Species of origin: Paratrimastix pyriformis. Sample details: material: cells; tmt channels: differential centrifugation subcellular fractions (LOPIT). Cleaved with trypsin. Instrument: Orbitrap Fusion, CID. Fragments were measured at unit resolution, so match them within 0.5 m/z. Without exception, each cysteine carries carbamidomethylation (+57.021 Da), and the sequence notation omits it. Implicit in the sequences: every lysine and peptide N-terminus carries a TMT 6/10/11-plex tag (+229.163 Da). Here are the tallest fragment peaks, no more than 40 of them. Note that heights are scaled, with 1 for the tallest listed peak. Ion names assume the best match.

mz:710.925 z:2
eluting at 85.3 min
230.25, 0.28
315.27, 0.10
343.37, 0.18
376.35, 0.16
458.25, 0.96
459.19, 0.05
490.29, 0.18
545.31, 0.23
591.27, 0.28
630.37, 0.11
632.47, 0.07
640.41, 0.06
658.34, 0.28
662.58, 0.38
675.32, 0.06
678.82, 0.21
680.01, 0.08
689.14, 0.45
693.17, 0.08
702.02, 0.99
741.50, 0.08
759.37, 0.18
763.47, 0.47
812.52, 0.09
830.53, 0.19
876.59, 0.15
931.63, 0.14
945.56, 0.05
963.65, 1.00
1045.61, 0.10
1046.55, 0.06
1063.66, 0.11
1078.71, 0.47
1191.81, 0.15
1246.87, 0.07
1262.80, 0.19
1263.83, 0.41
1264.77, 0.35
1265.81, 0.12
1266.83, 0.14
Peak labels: 376.35: y1; 490.29: y2; 591.27: y3; 662.58: y4; 763.47: y5; 876.59: y6; 963.65: y7; 1078.71: y8; 343.37: b1; 458.25: b2; 545.31: b3; 658.34: b4; 759.37: b5; 830.53: b6; 931.63: b7; 1045.61: b8; 945.56: y7-H2O; 640.41: b4-H2O; 741.50: b5-H2O; 812.52: b6-H2O; 315.27: a1; 630.37: a4; 702.02: p-H2O^2; 459.19: b2 M+1; 1046.55: b8 M+1
Assignment: IDSLTATNK
Match confidence: very high
Matched intensity: 71% | Cleavages seen: 8 of 8 | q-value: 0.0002 | Protein match: Uncharacterized protein (PAPYR_5296, A0ABQ8UHS0) | Neutral mass: 1419.835 Da